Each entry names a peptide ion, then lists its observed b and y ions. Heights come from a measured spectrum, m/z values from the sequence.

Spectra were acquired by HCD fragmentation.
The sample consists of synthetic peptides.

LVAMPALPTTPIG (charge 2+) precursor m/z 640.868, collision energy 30
189.123 8 y2
213.160 26 b2
284.197 47 b3
286.176 100 y3
387.224 17 y4
415.237 12 b4
583.327 10 b6
585.324 55 y6
696.411 18 b7
698.408 6 y7
866.498 7 y9
995.559 5 b10

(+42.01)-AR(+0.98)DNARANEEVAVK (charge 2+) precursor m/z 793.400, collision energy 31
147.113 86 y1
246.181 51 y2
317.218 100 y3
416.287 32 y4
521.239 16 b9^2+
545.329 8 y5
585.760 33 b10^2+
727.348 32 b6
798.385 29 b7
859.452 100 y8
1041.471 16 b9
1170.513 48 b10
1269.582 14 b11
1340.619 28 b12

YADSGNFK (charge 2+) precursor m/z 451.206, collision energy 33
147.113 28 y1
235.108 27 b2
294.181 42 y2
350.135 6 b3
408.224 14 y3
465.246 21 y4
552.278 68 y5
667.305 100 y6
738.342 88 y7